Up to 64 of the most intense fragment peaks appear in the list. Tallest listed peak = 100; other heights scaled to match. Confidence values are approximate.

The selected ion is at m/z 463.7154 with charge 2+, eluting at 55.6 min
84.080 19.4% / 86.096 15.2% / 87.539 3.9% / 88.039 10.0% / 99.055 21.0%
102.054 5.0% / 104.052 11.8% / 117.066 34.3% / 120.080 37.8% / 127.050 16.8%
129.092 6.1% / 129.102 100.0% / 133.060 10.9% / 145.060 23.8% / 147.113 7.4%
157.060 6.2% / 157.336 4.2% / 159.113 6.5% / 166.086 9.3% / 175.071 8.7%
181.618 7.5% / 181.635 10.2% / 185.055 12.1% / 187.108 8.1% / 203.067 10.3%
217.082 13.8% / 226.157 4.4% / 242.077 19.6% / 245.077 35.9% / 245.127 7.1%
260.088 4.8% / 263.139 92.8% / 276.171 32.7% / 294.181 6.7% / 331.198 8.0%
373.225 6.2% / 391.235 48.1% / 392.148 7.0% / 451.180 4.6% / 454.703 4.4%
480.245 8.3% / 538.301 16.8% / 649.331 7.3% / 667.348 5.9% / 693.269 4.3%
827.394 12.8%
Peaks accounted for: y1 +F = 166.086, y2 +P = 263.139, y3 +K = 391.235, y4 +F = 538.301, y5 +E = 667.348, b2 +GS = 145.060, b3 +D = 260.088, y2-H2O = 245.127, y3-H2O = 373.225, y5-H2O = 649.331, b2-H2O = 127.050, b3-H2O = 242.077, a2 = 117.066, internal SD-CO = 175.071, internal SD-H2O = 185.055, internal SD = 203.067, internal DE-CO = 217.082, internal KP = 226.157, internal DE = 245.077, internal FK = 276.171, internal DEF = 392.148, imm K-NH3 = 84.080, imm D = 88.039, imm E = 102.054, imm F = 120.080
Leading candidate: GSDEFKPF (confidence 0.99)
PTMs: none; Chemical formula: C43H59N9O14; Error: -2.0 ppm; Explained intensity: 65%; Bond coverage: 6 of 7; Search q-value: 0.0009; Precursor neutral mass: 925.416 Da; Cleavage: one end was not made by the enzyme; Order taken from the database: G1-S2

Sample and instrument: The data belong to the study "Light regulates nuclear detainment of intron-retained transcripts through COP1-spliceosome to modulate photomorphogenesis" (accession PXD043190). This one is from Arabidopsis thaliana. Experimental condition: genotype: DCS2 overexpression (YFP tag); treatment: immunoprecipitation bait DCS2 (YFP tag). Proteins were cut into peptides with trypsin. The instrument in this experiment was Orbitrap Fusion; ions were fragmented by HCD.